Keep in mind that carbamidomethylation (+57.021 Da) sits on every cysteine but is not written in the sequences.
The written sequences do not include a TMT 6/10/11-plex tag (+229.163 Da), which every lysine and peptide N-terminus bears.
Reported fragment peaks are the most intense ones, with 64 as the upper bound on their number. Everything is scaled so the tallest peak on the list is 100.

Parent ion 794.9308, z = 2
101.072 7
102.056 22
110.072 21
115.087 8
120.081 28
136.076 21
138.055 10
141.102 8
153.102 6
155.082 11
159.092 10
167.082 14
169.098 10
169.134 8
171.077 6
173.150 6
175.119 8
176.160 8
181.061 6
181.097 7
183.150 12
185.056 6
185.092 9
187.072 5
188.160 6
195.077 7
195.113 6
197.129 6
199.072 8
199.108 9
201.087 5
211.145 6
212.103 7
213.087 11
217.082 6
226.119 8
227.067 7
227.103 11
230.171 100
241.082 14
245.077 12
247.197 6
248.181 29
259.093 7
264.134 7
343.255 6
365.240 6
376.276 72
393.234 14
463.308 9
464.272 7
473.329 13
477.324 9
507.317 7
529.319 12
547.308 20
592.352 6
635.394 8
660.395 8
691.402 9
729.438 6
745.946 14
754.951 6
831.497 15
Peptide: YAT[Phospho]LPNIMK
Confidence: high, 99%
Alternative assignments: none in contention
Modified residues: phosphorylation on T3; Formula: C64[13C]8H120N13[15N]2O20PS; Monoisotopic mass: 1587.8501 Da; Protein match: Electron transfer flavoprotein subunit beta (ETFB, P38117); Protein positions: 192-200; Organism: Homo sapiens; Observed mass: 1587.847 Da; Residues whose order the peaks leave open: T3-L4, P5-I7
Explained peaks: 136.076 (Imm-Y), 230.171 (whole tag), 365.240 (a1), 376.276 (y1), 393.234 (b1), 464.272 (b2), 507.317 (y2), 547.308 (b3-H3PO4), 660.395 (b4-H3PO4), 745.946 (precursor-H3PO4^2+), 831.497 (y5)

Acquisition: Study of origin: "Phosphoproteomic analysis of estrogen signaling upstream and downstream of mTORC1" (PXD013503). The sample originates from Homo sapiens. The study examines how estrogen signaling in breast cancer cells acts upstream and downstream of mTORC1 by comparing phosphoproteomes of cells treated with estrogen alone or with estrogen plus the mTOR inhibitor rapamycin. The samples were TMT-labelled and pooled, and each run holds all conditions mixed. Recorded for this sample: strain: MCF-7; material: cells; mixed conditions: estrogen; estrogen plus rapamycin. MS instrument: Q Exactive.